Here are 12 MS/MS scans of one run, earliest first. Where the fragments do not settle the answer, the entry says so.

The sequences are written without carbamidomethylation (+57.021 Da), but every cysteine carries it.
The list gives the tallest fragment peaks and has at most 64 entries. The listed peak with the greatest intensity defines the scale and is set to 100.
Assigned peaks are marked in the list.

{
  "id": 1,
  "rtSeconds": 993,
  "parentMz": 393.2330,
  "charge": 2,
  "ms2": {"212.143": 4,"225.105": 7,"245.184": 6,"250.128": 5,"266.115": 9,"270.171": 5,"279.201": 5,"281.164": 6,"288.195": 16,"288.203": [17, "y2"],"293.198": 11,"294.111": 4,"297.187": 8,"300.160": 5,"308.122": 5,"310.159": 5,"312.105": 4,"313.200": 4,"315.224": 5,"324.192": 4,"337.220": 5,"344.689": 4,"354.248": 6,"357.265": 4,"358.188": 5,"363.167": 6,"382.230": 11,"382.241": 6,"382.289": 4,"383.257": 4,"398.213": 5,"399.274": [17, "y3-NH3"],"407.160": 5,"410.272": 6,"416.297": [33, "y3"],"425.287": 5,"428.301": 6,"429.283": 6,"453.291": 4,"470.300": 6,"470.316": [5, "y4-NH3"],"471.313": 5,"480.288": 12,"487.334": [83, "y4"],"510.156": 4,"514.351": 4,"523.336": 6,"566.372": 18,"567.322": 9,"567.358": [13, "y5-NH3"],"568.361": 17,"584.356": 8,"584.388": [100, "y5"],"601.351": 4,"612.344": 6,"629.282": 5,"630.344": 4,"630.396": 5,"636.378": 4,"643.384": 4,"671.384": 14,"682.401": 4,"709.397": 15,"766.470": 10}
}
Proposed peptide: SNPAKLR
Confidence: probable
Molecular formula: C33H60N12O10
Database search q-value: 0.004

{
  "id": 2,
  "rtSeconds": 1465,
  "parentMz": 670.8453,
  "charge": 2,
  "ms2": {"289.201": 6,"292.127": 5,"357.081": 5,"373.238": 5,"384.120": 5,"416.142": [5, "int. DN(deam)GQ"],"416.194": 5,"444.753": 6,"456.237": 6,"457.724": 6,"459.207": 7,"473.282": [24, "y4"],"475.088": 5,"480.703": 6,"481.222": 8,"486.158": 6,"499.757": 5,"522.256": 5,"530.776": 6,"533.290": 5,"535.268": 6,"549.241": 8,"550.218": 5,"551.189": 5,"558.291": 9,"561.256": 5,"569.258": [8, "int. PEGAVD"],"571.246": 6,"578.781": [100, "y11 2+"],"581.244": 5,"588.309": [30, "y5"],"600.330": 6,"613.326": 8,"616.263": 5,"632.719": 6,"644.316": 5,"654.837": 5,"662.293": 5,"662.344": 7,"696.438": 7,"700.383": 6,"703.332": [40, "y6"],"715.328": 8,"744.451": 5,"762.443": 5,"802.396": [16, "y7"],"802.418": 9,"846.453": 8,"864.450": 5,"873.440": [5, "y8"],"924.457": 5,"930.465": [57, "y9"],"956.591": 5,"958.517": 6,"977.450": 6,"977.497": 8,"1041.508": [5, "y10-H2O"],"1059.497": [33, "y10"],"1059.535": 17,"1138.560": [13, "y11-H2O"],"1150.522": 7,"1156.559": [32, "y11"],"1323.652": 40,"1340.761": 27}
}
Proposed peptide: AIPEGAVDN(deam)GQLR
Confidence: probable
Molecular formula: C56H93N17O21

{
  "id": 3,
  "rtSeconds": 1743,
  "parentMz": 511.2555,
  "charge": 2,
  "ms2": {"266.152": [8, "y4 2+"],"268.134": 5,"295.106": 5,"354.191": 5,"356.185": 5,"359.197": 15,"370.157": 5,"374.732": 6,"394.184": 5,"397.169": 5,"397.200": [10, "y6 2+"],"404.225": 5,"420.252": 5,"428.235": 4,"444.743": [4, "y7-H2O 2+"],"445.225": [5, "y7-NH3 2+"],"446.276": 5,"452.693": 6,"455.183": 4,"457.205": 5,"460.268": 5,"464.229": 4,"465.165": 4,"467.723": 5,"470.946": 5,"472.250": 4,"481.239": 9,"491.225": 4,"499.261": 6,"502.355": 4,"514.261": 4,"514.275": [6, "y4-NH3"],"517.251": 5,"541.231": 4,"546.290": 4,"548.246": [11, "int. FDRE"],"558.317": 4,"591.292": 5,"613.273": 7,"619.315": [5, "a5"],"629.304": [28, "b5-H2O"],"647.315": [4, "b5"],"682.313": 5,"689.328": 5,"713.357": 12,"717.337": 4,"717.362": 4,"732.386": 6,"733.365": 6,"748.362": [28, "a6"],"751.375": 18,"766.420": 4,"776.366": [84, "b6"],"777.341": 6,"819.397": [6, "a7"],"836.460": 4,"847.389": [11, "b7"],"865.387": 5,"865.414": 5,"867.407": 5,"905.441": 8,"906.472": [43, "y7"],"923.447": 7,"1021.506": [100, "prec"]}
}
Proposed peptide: DIFDREAR
Confidence: secure
Molecular formula: C43H68N14O15
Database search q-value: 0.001

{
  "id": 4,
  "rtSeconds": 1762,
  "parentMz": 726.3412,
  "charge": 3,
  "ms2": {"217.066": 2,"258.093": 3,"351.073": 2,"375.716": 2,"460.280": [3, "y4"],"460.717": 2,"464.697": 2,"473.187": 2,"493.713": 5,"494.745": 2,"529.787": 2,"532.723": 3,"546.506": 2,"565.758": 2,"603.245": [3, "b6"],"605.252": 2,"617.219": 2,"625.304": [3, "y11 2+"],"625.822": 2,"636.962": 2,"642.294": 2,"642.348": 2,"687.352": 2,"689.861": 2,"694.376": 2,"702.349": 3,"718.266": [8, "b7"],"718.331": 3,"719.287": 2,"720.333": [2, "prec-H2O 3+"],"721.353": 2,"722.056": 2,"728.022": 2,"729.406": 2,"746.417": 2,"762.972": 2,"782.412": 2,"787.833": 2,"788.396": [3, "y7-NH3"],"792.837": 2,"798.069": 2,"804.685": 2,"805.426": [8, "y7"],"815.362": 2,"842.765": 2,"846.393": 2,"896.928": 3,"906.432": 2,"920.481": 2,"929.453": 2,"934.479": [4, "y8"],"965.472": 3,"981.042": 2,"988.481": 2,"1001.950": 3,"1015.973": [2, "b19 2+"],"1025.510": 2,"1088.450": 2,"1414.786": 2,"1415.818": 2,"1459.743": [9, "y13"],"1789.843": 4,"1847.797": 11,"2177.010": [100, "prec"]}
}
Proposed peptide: M(ox)VGT(-h2o)TDDPIDSLEHHAEIAK
Confidence: outside chance
Next best: M(ox)VGTT(-h2o)DDPIDSLEHHAEIAK (outside chance); M(ox)VGTTD(-h2o)DPIDSLEHHAEIAK (outside chance); M(ox)VGTTDD(-h2o)PIDSLEHHAEIAK (outside chance)

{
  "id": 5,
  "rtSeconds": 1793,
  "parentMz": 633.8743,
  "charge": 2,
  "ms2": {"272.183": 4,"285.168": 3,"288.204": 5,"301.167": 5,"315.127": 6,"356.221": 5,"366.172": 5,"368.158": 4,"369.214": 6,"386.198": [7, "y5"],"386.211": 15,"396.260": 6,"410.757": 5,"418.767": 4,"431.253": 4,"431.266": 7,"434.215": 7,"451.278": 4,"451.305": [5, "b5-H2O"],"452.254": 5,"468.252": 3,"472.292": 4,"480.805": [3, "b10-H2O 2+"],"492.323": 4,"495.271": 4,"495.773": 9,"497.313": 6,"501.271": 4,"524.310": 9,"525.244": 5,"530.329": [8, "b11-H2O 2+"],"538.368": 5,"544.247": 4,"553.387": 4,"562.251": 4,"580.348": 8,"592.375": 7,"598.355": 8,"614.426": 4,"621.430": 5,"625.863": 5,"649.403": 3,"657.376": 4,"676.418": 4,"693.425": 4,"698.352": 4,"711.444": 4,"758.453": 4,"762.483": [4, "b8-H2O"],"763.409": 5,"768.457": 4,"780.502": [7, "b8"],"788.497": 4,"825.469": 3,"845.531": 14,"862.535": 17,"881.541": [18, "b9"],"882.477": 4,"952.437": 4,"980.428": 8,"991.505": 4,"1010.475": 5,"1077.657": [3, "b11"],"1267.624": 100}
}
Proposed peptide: VAIKGPLTTPVGGG
Confidence: uncertain

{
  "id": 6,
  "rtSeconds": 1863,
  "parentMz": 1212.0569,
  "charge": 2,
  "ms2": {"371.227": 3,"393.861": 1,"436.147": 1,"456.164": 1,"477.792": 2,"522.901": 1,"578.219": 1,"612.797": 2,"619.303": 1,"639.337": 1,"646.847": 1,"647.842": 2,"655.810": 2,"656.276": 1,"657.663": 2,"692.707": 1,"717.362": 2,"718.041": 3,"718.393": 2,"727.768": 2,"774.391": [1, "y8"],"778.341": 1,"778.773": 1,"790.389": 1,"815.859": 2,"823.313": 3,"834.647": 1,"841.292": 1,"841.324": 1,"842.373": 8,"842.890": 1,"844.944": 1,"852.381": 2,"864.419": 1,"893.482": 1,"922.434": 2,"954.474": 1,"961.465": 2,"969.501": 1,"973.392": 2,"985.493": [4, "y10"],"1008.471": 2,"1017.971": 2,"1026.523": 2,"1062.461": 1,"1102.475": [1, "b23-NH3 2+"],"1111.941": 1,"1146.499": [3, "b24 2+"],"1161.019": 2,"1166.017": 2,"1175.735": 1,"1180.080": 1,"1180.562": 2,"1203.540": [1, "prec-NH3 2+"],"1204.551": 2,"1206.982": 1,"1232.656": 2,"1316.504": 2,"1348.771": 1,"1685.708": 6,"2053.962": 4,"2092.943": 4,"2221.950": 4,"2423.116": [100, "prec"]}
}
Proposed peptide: AKGM(ox)NTAVGDEGGYAPNLGSNAEAL
Confidence: uncertain

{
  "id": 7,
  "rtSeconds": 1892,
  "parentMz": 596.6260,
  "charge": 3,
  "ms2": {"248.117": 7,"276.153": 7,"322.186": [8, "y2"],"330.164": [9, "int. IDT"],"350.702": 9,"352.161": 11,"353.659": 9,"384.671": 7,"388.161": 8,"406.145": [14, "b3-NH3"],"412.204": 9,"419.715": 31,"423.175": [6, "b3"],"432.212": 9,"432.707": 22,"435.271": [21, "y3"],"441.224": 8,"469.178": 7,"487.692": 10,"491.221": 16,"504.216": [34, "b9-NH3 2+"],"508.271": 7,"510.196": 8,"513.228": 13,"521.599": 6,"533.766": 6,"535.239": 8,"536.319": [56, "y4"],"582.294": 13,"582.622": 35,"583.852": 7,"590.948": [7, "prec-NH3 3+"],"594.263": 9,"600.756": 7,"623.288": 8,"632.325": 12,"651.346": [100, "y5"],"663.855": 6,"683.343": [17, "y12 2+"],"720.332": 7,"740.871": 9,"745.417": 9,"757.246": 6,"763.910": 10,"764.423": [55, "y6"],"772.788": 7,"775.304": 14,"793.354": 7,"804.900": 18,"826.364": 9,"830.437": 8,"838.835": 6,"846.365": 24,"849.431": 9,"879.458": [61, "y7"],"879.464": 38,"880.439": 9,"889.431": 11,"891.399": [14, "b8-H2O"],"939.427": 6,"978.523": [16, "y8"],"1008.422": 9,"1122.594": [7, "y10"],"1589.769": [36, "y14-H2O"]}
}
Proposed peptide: (carb)-HQNKDGSVDIDTLFR
Confidence: favoured

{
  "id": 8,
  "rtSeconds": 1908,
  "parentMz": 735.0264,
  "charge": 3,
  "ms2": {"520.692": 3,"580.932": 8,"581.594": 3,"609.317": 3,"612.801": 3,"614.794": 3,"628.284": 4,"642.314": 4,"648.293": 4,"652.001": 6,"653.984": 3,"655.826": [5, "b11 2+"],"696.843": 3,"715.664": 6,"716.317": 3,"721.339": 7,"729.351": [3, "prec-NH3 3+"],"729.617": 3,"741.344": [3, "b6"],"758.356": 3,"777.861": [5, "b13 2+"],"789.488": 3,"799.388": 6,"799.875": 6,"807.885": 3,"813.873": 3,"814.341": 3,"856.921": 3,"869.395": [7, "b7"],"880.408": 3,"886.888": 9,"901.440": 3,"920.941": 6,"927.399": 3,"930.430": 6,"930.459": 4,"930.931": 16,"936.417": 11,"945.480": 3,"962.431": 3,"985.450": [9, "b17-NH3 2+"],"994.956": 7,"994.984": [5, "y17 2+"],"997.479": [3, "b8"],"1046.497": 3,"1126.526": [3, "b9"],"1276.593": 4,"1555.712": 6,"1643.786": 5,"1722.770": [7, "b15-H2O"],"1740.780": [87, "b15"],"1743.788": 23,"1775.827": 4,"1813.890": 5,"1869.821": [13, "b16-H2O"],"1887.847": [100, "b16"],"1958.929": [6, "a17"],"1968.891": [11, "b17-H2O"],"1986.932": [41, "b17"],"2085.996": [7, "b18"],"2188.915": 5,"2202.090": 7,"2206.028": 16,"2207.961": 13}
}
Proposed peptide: ITCHTQQKEALEDADFVVV
Confidence: secure
Molecular formula: C95H151N25O33S
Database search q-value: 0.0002

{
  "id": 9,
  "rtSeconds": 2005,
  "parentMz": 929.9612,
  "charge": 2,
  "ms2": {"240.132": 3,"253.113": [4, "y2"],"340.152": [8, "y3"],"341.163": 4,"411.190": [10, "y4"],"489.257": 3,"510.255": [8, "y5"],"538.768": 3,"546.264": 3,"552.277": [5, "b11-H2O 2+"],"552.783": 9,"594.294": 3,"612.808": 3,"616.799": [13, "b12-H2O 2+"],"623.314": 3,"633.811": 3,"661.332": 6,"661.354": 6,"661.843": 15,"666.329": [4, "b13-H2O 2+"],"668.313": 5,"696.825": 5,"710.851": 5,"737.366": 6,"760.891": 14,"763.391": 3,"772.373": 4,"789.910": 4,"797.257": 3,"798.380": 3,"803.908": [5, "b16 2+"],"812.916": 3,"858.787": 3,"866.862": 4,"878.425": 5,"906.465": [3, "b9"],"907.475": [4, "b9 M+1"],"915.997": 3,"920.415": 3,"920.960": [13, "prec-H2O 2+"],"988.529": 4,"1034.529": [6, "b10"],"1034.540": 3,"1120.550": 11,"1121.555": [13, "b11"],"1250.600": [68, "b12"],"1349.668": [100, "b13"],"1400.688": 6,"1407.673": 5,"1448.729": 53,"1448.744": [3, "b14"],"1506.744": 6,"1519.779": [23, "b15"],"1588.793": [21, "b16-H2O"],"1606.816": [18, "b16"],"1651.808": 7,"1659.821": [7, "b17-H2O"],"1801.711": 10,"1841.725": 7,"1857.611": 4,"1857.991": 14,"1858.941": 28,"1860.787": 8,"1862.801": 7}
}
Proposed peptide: AIAELAHAEQSEVVASAY
Confidence: probable
Molecular formula: C81H127N21O29
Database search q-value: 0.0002

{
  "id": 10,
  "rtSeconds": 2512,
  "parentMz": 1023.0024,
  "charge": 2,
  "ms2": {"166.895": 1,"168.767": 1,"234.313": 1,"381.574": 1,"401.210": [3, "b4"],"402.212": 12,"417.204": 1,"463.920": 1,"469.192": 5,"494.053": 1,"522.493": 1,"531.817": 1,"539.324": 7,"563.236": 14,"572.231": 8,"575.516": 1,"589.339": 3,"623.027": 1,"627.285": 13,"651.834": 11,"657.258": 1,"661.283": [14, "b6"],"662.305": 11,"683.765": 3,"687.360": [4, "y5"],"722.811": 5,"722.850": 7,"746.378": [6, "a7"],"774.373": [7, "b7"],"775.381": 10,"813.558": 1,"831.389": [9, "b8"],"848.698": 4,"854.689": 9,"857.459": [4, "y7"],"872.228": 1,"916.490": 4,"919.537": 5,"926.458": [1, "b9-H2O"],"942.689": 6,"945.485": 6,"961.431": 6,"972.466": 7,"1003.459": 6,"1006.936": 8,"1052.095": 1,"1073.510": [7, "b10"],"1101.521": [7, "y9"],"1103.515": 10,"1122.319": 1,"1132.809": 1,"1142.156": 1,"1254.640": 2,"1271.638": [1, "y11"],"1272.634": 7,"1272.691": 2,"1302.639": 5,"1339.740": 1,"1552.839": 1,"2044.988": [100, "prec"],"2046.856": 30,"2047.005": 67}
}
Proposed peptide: ATDIEMIGIEDGIVEFHR
Confidence: favoured

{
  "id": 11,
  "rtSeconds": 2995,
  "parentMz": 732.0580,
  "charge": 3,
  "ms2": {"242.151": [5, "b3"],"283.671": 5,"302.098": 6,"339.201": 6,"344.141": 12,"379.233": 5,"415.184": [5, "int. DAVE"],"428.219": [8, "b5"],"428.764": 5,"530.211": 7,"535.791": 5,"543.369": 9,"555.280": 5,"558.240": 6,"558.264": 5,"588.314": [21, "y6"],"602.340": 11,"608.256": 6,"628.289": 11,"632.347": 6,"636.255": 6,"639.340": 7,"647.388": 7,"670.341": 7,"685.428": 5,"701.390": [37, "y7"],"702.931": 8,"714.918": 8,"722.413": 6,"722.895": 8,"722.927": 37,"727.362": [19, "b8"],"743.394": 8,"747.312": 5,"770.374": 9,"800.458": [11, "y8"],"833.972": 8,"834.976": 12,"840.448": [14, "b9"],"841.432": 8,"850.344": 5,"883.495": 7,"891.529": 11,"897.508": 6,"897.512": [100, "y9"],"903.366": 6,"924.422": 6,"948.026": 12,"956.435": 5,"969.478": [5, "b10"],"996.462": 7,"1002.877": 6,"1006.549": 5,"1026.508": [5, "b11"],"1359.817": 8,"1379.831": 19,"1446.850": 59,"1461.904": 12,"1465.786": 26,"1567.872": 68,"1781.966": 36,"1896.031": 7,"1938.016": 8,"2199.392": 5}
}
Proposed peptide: AVADAVEALEGTGIPVIADGGIR
Confidence: probable
Molecular formula: C95H160N26O33
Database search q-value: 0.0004

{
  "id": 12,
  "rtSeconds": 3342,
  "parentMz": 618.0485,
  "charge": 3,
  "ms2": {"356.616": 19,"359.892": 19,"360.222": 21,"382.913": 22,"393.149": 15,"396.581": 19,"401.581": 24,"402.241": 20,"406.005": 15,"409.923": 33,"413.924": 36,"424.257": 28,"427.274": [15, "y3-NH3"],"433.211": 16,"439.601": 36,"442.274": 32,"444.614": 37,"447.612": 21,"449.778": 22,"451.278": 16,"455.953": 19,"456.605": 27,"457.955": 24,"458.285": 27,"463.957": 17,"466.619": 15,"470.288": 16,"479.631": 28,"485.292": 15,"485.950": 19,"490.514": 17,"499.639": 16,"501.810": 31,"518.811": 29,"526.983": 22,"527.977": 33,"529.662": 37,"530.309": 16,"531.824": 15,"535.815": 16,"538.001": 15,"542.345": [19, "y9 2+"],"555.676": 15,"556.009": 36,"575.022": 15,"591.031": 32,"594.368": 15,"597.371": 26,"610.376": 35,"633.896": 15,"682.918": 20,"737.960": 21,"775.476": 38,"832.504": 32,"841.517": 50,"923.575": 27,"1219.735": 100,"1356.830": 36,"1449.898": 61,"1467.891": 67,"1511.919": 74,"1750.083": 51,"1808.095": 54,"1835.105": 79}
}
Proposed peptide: PFALGAVLAVVALWLRR
Confidence: uncertain

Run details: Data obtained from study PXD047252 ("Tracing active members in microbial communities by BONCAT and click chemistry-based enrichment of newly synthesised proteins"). Organisms in this study: Saccharomyces cerevisiae and Escherichia coli str. K-12 substr. W3110. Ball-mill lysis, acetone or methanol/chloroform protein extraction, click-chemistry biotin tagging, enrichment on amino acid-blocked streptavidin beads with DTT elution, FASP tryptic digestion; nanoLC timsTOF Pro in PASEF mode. Proteins were proteolysed with trypsin. The mass spectrometer was Bruker Daltonics timsTOF series.